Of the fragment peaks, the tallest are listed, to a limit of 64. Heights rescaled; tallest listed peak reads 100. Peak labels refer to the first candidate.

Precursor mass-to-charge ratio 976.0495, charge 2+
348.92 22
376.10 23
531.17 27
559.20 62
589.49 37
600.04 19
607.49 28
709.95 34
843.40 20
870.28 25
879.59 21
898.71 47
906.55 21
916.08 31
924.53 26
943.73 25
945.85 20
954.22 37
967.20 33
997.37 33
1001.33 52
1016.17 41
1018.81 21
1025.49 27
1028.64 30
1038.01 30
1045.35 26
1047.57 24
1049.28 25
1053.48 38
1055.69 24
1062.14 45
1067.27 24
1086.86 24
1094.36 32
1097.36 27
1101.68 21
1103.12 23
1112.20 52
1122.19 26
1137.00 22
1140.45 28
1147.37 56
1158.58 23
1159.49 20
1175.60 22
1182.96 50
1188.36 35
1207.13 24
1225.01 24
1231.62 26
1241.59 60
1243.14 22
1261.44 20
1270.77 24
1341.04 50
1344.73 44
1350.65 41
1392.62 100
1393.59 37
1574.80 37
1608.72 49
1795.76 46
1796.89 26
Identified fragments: y1 +K(+229.16) 376.10, y3 +NV 589.49, y6 +SFM 954.22, y7 +V 1053.48, y10 +PLE 1392.62, y12 +SE 1608.72, b3 +(+229.16)-LSE 559.20, b7 997.37, b9 +SF 1231.62, a3 531.17, prec-H2O(2+) 967.20, y10 iso1 1393.59
Proposed sequence: (+229.16)-LSEPLEVSFMNVK(+229.16)
Posterior probability: 0.99
Could also be: nothing close
Intensity explained: 24%; Backbone bonds with an ion: 7 of 12; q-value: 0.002; From protein: Nesprin-1 (SYNE1, Q8NF91); Order not shown by the fragments: S2-E3, P4-E6, S8-F9, N11-V12

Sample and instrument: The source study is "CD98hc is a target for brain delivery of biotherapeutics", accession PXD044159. The sample comes from Homo sapiens. Protease used: trypsin. Fragment spectra were generated by CID and measured on Orbitrap Fusion. The fragment scans are low resolution (about ±0.5 m/z).